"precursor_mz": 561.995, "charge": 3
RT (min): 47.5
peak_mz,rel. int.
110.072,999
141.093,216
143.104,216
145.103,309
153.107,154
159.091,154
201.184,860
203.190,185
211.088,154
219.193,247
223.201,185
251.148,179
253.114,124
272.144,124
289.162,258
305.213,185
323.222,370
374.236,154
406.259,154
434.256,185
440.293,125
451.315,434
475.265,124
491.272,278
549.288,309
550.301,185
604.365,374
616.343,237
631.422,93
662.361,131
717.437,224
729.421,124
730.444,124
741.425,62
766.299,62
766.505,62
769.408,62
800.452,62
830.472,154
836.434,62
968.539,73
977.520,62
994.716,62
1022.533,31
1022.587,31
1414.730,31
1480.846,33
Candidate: [+304.2054]-EGIIHTLIVDNR [99%]
Modifications: an iTRAQ 8-plex tag on the N-terminus
Intensity explained: 37%
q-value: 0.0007
Organism: Homo sapiens
Observed mass: 1682.963 Da
Peak assignments:
y(2) +NR 289.162
y(5) +IVD 616.343
y(6) +L 729.421
y(7) +T 830.472
b(1) +[+304.2054]-E 434.256
b(2) +G 491.272
b(3) +I 604.365
b(4) +I 717.437
y(8)-H2O++ 475.265
a(1) 406.259
immonium H 110.072
whole tag 305.213

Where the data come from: Source species: Homo sapiens. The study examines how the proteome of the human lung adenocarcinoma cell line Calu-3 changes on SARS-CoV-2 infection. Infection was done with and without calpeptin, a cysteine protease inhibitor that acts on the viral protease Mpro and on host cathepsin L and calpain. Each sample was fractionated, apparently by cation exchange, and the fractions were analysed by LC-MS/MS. Cell lysate proteins digested and fractionated (apparently cation exchange, CEX fractions); 85 min LC gradient on a TripleTOF 5600. Conditions of this sample: strain: Calu-3; material: cells. For digestion, trypsin was used. Which instrument? TripleTOF 5600.